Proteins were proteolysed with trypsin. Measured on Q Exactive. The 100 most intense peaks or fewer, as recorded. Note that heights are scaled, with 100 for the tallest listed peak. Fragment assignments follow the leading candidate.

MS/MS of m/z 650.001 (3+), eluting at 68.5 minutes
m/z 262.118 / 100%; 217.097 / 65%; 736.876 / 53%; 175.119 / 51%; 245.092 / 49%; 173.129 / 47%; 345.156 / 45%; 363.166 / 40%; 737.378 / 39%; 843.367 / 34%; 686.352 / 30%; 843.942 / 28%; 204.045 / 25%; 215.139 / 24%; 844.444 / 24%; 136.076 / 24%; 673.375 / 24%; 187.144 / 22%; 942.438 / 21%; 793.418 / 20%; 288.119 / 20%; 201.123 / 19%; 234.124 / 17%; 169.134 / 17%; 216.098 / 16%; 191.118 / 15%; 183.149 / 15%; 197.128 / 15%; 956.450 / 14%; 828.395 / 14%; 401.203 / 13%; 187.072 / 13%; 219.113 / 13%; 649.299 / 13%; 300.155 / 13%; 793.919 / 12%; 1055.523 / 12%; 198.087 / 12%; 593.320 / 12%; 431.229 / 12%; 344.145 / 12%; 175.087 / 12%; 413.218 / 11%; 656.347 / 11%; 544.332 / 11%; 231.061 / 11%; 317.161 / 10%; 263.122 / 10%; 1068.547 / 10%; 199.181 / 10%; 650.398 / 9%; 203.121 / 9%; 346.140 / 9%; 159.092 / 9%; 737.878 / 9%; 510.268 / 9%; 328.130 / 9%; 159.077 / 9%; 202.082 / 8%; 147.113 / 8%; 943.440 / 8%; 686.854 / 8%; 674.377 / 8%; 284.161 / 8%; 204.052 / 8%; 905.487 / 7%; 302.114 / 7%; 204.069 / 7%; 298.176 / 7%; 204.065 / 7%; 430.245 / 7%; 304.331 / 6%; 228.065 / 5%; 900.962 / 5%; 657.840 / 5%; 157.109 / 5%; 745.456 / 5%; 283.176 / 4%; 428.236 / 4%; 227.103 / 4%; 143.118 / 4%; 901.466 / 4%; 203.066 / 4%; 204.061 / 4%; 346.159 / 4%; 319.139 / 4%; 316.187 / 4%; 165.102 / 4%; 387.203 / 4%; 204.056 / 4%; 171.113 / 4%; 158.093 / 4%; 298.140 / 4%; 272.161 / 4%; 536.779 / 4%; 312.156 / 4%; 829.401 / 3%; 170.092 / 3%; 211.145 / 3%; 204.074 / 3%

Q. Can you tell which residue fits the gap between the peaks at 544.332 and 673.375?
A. A difference of 129.043 is observed; it matches glutamate (E), residue mass 129.043.

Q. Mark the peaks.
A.
mz,ion
175.119,y1+
544.332,y4+
673.375,y5+
536.779,y9++
593.320,y10++
657.840,y11++
686.352,y12++
736.876,y13++
793.418,y14++
843.942,y15++
900.962,y16++
262.118,b2+
363.166,b3+
157.109,y1-H2O+
158.093,y1-NH3+
428.236,y3-NH3+
656.347,y5-NH3+
828.395,y7-NH3+
942.438,y8-NH3+
1055.523,y9-NH3+
245.092,b2-NH3+
345.156,b3-H2O+
346.140,b3-NH3+
234.124,a2+
159.077,internal-TG
187.072,internal-GE
187.144,internal-TL-CO
197.128,internal-TL-H2O
198.087,internal-NT-H2O
215.139,internal-TL
216.098,internal-NT
272.161,internal-LTG
288.119,internal-TGE
298.176,internal-TLT-H2O
300.155,internal-GEL
316.187,internal-TLT
344.145,internal-DEV
401.203,internal-LTGE
263.122,b2+ isotope
346.159,b3-H2O+ isotope
674.377,y5+ isotope
686.854,y12++ isotope
737.378,y13++ isotope
737.878,y13++ 2nd isotope
793.919,y14++ isotope
829.401,y7-NH3+ isotope
844.444,y15++ isotope
901.466,y16++ isotope
943.440,y8-NH3+ isotope

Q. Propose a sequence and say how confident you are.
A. FNTLTGELLNGDEVNRR (secure, 99%)

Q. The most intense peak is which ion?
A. The ion at m/z 262.118 is b2+, corresponding to the first 2 residues (FN), charge 1+.

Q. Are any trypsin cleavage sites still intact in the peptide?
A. 1, after R16.

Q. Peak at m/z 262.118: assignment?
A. It is b2+ at m/z 262.118: the first 2 residues (FN), charge 1+.

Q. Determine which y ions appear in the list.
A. y1, y4, y5, y9, y10, y11, y12, y13, y14, y15 and y16.